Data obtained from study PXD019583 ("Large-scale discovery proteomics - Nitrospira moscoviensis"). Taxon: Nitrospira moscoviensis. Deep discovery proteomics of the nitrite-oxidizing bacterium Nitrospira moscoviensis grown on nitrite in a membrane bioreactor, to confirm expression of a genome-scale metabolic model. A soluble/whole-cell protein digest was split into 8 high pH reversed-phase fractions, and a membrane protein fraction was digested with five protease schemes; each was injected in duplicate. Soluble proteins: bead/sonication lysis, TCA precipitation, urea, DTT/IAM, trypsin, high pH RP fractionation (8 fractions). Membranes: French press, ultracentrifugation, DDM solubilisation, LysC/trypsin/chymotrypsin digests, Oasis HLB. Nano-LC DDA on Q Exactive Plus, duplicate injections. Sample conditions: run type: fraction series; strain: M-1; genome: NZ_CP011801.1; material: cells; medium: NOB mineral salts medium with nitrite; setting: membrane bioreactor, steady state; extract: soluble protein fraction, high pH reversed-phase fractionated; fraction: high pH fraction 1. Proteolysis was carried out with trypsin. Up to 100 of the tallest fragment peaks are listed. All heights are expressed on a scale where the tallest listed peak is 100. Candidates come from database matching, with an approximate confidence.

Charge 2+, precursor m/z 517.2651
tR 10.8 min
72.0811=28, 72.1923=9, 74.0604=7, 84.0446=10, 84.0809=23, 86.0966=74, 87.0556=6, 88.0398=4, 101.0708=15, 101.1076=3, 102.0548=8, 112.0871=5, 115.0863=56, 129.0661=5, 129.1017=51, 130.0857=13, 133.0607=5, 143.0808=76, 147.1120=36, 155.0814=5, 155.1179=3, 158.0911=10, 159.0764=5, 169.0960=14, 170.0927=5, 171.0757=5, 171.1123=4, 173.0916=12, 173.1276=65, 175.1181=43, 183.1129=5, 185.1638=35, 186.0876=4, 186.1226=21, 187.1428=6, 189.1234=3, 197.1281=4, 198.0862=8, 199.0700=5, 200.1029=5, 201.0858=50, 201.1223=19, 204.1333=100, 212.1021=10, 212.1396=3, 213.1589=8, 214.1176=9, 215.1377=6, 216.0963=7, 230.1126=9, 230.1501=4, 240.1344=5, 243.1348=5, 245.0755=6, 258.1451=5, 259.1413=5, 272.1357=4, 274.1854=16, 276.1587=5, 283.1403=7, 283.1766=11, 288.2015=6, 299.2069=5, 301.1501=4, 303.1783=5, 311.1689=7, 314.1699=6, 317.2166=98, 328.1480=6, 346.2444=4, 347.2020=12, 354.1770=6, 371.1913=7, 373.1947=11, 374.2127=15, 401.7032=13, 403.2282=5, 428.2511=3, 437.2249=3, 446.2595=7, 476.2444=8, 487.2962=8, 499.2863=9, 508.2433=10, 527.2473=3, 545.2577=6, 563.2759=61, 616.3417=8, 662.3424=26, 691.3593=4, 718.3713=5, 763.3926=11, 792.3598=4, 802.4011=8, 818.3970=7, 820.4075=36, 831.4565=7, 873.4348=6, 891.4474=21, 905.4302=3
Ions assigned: V immonium = 72.0811, T immonium = 74.0604, E-H2O immonium = 84.0446, E immonium = 102.0548, R-NH3 immonium = 112.0871, a2 = 115.0863, b2 = 143.0808, y1-NH3 = 158.0911, y1 = 175.1181, a3 = 186.1226, AAG internal = 200.1029, AGT-H2O internal = 212.1021, b3 = 214.1176, AGT internal = 230.1126, GTV-H2O internal = 240.1344, GTV internal = 258.1451, y2-NH3 = 259.1413, AAGT internal = 301.1501, y3 = 347.2020, b5-H2O = 354.1770, y7-H2O^2 = 373.1947, y8-H2O^2 = 401.7032, y9-H2O^2 = 437.2249, y4 = 476.2444, y5 = 563.2759, y6 = 662.3424, y7 = 763.3926, y8-H2O = 802.4011, y8 = 820.4075, y9-H2O = 873.4348, y9 = 891.4474
Candidate peptides:
- AAAGTVSEATR | secure, 99%
PTMs: none
Molecular formula: C41H72N14O17
Share of listed intensity explained: 37%
Bond coverage: 8 of 10
Protein: Alanine--tRNA ligase (alaS, A0A0K2GD80)
Organism: Nitrospira moscoviensis
Observed mass: 1032.516 Da
Order taken from the database: A9-T10